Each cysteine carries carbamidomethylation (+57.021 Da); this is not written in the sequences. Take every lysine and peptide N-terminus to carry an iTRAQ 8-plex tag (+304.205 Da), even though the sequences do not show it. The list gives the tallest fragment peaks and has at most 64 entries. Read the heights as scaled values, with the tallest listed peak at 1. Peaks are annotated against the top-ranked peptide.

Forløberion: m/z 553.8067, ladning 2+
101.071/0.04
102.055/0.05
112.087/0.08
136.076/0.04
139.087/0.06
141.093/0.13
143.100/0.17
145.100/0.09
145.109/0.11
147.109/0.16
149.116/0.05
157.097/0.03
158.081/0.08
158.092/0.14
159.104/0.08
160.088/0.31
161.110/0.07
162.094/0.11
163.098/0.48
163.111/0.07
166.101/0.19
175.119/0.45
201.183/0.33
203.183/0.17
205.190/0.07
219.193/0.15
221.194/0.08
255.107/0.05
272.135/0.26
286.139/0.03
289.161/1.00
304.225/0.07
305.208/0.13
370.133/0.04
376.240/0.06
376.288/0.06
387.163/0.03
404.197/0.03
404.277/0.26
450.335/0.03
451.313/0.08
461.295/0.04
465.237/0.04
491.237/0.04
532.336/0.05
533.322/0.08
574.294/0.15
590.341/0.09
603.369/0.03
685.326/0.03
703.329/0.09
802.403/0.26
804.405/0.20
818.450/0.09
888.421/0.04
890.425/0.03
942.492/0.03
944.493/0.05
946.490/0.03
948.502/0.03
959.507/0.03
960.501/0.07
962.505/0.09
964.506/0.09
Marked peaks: y1 +R = 175.119, y2 +N = 289.161, y3 +D = 404.197, y5 +GI = 574.294, y6 +E = 703.329, b1 +V = 404.277, b2 +E = 533.322, b3 +G = 590.341, b5 +ID = 818.450, y1-NH3 = 158.092, y2-NH3 = 272.135, y3-NH3 = 387.163, y6-H2O = 685.326, a1 = 376.288, internal GID = 286.139, immonium E = 102.055, immonium R-NH3 = 112.087
Match: VEGIDNR (almost certain)
Modified residues: only the fixed ones | Elemental formula: C39[13C]7H79N14[15N]O16 | Mass error: -4.1 ppm

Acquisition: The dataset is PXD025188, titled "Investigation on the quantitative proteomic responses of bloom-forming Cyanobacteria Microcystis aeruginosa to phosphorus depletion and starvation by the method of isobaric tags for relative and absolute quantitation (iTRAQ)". Sampled organism(s): Microcystis aeruginosa. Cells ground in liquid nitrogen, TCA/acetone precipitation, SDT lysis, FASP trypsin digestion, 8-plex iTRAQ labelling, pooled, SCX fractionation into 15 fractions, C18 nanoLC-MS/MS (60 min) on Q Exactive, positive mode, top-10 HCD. Experimental condition: strain: FACHB-905; material: cells; medium: BG-11 with varied phosphorus; time: 7 days; mixed conditions: phosphorus 5.4 mg/L (2 replicates), 0.054 mg/L (3 replicates), 0 mg/L (3 replicates); fraction: SCX fraction 7. The proteins underwent trypsin digestion. Acquisition: HCD on Q Exactive HF.